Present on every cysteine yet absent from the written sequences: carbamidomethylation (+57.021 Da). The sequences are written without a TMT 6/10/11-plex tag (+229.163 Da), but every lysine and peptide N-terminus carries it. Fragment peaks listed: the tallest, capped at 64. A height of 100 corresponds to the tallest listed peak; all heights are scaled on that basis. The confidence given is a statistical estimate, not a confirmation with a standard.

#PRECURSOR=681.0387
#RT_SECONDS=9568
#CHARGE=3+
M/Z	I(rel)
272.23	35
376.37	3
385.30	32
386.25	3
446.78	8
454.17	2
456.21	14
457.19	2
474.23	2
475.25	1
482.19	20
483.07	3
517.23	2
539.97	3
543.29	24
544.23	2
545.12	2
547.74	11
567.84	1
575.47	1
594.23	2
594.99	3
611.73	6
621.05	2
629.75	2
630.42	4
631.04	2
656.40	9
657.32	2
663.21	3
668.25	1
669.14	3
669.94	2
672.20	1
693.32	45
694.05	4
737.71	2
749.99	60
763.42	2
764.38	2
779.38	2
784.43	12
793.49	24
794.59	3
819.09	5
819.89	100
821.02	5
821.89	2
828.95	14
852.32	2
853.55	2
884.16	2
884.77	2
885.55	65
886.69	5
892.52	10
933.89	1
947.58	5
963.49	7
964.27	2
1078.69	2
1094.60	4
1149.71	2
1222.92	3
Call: ATDYLVAMQYLSALPR
ID confidence: 0.99
Other possibilities: none close
Modifications: only the fixed ones
Calculated monoisotopic mass: 2040.0917 Da
Intensity explained: 68%
Bonds covered: 10 of 15
From protein: Band 7 domain-containing protein (PAPYR_3000, A0ABQ8UQP2)
Protein positions: 306-321
Species: Paratrimastix pyriformis
Neutral mass: 2040.094 Da
Order not shown by the fragments: A1-D3, Y4-L5, Q9-Y10, P15-R16
Assignments: [(272.23, "y2"), (385.30, "y3"), (386.25, "y3 iso1"), (456.21, "y4"), (457.19, "y4 iso1"), (474.23, "y8^2"), (482.19, "b7^2"), (517.23, "b3"), (539.97, "y9^2"), (543.29, "y5"), (544.23, "y5 iso1"), (547.74, "b8^2"), (656.40, "y6"), (657.32, "y6 iso1"), (693.32, "b10^2"), (749.99, "b11^2"), (784.43, "b12-H2O^2"), (793.49, "b5"), (794.59, "b5 iso1"), (828.95, "b13^2"), (885.55, "b14^2"), (892.52, "b6"), (947.58, "y8"), (963.49, "b7"), (1078.69, "y9"), (1094.60, "b8"), (1149.71, "y10")]

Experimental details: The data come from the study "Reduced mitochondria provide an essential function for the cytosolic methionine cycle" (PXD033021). Taxonomy: Paratrimastix pyriformis. Conditions of this sample: material: cells; tmt channels: differential centrifugation subcellular fractions (LOPIT). Digestion was done with trypsin. The mass spectrometer used was Orbitrap Fusion, with CID as the fragmentation method. The fragment scans are low resolution (about ±0.5 m/z).